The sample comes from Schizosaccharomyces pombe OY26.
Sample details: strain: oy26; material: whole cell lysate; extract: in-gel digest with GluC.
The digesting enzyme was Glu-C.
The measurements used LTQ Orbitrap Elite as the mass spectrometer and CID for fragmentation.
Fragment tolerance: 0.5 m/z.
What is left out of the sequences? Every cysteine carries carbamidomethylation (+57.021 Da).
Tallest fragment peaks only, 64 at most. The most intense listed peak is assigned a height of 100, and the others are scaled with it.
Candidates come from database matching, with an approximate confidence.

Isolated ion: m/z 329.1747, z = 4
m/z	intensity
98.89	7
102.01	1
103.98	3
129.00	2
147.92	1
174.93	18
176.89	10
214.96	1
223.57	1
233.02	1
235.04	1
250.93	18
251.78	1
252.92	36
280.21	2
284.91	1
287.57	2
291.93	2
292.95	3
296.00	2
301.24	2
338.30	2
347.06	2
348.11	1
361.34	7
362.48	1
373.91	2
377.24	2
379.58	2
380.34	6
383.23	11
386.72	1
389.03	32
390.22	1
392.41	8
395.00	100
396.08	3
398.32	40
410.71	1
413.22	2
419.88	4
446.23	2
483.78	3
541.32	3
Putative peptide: MTDKYTKVKAE
Confidence in the match: confident
Next best: -
Mods: none; Elemental formula: C57H96N14O19S; Share of listed intensity explained: 37%; Bond coverage: 5 of 10; From protein: Tropomyosin (cdc8, Q02088); Position in protein: 140-150; Neutral mass: 1312.670 Da
Assigned peaks: y4 (446.23); y7^2 (419.88); y8^2 (483.78); y9^2 (541.32); y10^3 (395.00); b3^2 (174.93)